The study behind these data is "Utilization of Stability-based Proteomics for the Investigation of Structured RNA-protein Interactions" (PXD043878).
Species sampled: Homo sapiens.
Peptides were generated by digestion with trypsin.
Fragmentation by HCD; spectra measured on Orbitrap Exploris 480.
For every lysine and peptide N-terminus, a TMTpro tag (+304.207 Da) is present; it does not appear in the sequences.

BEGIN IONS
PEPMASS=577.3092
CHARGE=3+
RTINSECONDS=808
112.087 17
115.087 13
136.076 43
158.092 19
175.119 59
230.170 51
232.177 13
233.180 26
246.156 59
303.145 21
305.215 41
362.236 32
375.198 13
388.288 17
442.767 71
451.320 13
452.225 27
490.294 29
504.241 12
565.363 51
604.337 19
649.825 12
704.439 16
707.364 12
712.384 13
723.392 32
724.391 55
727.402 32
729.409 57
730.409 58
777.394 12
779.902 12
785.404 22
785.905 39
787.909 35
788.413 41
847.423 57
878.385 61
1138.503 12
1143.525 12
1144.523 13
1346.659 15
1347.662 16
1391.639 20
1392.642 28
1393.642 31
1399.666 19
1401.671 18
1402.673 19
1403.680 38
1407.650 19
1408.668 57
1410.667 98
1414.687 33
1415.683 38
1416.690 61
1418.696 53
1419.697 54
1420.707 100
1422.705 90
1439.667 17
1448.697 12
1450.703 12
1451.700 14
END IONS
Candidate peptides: {"KDSASEEEAR": 0.90}
Elemental formula: C59[13C]14H122N16[15N]4O27
Explained intensity: 13%
Backbone bonds with an ion: 5 of 9
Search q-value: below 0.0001
Protein match: Cell growth-regulating nucleolar protein (LYAR, Q9NX58)
Residues: 256-265
Organism: Homo sapiens
Observed mass: 1728.906 Da
Identified fragments: 112.087: imm. R-NH3 | 158.092: y1-NH3 | 175.119: y1 | 246.156: y2 | 305.215: intact tag | 375.198: y3 | 504.241: y4 | 878.385: y8